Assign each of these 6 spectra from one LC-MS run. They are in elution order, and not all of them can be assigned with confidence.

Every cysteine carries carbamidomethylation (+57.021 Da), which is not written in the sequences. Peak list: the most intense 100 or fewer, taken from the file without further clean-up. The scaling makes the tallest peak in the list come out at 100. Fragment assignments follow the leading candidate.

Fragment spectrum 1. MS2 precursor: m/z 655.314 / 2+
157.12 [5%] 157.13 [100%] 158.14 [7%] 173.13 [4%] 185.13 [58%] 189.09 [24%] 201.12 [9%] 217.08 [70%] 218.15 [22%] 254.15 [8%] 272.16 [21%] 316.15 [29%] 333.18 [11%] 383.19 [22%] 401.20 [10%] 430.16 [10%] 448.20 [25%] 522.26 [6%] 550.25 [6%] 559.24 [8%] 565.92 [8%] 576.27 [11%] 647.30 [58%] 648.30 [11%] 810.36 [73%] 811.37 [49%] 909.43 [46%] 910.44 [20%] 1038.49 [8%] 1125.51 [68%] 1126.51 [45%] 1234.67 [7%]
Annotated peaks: none made
First choice: unassigned
Precursor neutral mass: 1308.613 Da

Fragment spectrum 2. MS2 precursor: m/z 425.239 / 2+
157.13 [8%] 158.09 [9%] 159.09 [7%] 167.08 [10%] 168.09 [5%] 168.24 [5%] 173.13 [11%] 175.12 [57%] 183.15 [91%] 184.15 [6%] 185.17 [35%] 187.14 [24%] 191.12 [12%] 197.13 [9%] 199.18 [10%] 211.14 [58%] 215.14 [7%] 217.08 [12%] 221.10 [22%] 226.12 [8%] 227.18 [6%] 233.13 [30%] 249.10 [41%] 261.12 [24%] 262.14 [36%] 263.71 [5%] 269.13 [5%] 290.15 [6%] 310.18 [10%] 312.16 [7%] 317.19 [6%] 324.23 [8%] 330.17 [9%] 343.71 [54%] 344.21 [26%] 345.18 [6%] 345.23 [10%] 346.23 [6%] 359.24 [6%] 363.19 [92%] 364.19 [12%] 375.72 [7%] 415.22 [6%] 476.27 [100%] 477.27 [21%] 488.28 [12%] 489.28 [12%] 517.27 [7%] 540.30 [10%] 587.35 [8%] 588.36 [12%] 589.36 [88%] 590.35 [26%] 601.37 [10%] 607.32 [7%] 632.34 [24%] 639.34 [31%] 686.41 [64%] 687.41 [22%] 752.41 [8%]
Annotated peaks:
y2 +DK: 262.14
y3 +T: 363.19
y4 +I: 476.27
y5 +I: 589.36
y6 +P: 686.41
y6^2+: 343.71
b2 +YP: 261.12
a2: 233.13
int PI-28: 183.15
int IT-28: 187.14
int IT-18: 197.13
int II-28: 199.18
int PI: 211.14
int IT: 215.14
int TD: 217.08
int II: 227.18
int ITD-18: 312.16
int PII: 324.23
int ITD: 330.17
int PI-28 isotope: 184.15
y6^2+ isotope: 344.21
y3 isotope: 364.19
y4 isotope: 477.27
y6 isotope: 687.41
First choice: YPIITDK [75%]; or YPIDTIK [5%]; or anything else [20%]
Another sequence also explains some of the peaks.
Precursor neutral mass: 848.463 Da

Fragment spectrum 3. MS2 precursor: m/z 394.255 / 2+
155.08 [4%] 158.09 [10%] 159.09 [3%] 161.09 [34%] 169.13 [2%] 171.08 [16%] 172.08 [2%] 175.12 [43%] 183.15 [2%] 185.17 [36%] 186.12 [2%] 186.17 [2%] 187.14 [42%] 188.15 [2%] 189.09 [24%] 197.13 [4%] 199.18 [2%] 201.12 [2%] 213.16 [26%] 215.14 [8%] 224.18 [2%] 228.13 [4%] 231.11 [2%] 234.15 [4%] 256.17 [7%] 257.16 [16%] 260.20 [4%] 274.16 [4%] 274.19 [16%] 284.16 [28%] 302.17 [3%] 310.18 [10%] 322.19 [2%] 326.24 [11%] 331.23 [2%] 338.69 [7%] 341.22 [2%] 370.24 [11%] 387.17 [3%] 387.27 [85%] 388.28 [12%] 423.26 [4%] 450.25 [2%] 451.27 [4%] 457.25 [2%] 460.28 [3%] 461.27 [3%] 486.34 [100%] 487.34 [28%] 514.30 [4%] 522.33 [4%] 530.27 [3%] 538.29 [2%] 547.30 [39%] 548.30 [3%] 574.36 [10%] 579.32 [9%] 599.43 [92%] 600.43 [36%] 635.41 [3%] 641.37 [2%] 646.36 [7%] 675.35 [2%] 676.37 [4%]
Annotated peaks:
y1 +R: 175.12
y2 +V: 274.19
y3 +L: 387.27
y4 +V: 486.34
y5 +L: 599.43
b2 +ST: 189.09
b3 +L: 302.17
y1-17: 158.09
y2-17: 257.16
y3-17: 370.24
b2-18: 171.08
b3-18: 284.16
a2: 161.09
int LV-28: 185.17
int TL-28: 187.14
int TL-18: 197.13
int LV: 213.16
int TL: 215.14
int LVL: 326.24
b2-18 isotope: 172.08
int LV-28 isotope: 186.17
int TL-28 isotope: 188.15
y3 isotope: 388.28
y4 isotope: 487.34
y5 isotope: 600.43
First choice: STLVLVR [90%]
Intensity explained: 79%; Precursor neutral mass: 786.495 Da

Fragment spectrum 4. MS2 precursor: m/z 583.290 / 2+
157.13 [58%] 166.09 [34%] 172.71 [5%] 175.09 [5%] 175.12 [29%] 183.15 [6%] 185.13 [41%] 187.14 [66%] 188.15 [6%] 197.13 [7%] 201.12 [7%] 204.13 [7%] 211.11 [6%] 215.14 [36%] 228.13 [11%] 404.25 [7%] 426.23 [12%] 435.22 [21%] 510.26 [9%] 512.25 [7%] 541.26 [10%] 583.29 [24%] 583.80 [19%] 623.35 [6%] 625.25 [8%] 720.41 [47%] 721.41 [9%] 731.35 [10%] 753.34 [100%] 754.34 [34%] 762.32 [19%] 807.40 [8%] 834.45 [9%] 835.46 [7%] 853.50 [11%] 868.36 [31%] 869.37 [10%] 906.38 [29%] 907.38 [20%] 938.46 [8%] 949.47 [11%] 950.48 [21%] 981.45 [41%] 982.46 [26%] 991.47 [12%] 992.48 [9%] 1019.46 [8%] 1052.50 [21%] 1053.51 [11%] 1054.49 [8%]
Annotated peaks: none made
First choice: unknown
Precursor neutral mass: 1164.565 Da

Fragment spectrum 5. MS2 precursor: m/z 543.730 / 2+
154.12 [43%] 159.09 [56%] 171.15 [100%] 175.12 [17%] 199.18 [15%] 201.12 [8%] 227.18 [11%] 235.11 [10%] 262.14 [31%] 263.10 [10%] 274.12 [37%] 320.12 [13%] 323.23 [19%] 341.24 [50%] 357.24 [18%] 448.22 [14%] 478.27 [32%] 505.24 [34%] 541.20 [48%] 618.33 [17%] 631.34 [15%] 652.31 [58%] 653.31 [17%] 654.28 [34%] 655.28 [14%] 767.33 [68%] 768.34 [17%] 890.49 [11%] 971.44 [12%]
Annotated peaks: none made
First choice: unidentified
Precursor neutral mass: 1085.445 Da

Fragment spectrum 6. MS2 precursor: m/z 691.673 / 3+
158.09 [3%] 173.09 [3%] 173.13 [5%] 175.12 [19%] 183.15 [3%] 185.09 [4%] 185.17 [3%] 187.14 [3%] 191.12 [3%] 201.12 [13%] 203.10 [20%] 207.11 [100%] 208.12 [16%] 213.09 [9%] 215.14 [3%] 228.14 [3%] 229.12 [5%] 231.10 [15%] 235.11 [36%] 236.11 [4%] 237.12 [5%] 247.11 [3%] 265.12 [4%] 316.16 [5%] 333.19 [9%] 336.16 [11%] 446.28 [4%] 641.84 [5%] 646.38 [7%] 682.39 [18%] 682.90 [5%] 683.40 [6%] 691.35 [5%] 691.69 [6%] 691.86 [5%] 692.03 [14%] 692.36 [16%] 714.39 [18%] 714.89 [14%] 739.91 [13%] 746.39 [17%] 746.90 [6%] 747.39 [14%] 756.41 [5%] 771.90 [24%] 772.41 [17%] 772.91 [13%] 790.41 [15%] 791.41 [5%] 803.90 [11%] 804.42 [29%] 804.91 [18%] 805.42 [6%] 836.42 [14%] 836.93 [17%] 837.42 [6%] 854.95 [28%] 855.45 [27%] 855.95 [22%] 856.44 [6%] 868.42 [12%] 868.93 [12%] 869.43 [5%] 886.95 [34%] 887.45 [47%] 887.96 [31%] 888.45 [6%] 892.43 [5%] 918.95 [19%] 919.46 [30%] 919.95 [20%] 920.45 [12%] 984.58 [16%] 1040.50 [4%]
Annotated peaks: none made
First choice: not identified
Precursor neutral mass: 2071.997 Da

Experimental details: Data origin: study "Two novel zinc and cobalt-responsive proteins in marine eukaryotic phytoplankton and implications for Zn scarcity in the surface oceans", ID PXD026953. Sample details: organism: Thalassiosira pseudonana; strain: CCMP1335; material: whole cells; treatment: cobalt added (no zinc); time: log phase; medium: EDTA-buffered trace metal seawater medium. Protease for the digest: trypsin. Note that the instrument was Q Exactive.